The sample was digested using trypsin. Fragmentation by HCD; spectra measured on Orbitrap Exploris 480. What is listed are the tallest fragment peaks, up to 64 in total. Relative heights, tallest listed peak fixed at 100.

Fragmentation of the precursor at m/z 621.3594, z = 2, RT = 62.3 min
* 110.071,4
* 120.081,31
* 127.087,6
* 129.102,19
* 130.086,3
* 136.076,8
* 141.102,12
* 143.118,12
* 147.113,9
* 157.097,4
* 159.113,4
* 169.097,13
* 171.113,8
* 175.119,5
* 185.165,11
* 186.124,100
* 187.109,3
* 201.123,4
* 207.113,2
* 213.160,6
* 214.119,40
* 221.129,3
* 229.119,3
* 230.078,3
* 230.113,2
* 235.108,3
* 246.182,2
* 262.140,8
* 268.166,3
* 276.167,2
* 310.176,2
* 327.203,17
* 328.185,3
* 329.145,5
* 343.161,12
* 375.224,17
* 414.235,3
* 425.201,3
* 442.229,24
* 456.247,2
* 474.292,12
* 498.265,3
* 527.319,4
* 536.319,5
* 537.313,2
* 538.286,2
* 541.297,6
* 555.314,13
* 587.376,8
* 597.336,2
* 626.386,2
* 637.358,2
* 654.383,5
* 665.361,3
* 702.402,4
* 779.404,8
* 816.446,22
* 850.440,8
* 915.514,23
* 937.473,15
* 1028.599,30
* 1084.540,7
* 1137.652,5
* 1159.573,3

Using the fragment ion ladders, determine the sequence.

For the precursor at m/z 621.3594 in charge state 2+, the neutral mass is 1240.704 Da.

Stepping through the y ions from the C-terminus, beginning from water plus a proton (19.018):
y1 147.113: +128.095 = K
y2 262.140: +115.027 = D
y3 375.224: +113.084 = L/I
y4 474.292: +99.068 = V
y5 587.376: +113.084 = L/I
y6 702.402: +115.026 = D
y7 816.446: +114.044 = N
y8 915.514: +99.068 = V
y9 1028.599: +113.085 = L/I
How far from the last y ion to MH+? 213.11 = possibly G + R, or N + V

The b series goes from the N-terminus, and its starting value is a proton (1.007):
b2 214.119: +213.112 = possibly G + R, or N + V
b3 327.203: +113.084 = L/I

Together the steps give {213.112}LVNDLVLDK, with each open stretch written as its mass. Read L as L or I.

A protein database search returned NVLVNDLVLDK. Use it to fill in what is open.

213.112 = NV (calculated 213.111)
Total: 1240.703 Da calculated, 1240.704 Da from the precursor.

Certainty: firm, 99%
Annotated peaks:
129.10  y1-H2O+
130.09  y1-NH3+
147.11  y1+
185.17  int(VL-CO)
186.12  a2+
201.12  int(DL-CO)
213.16  int(VL)
214.12  b2+
229.12  int(DL)
230.08  int(ND)
262.14  y2+
310.18  b3-NH3+
327.20  b3+
328.19  int(DLV)
329.15  int(VND)
343.16  int(NDL)
375.22  y3+
442.23  int(LVND)
474.29  y4+
587.38  y5+
702.40  y6+
816.45  y7+
915.51  y8+
1028.60  y9+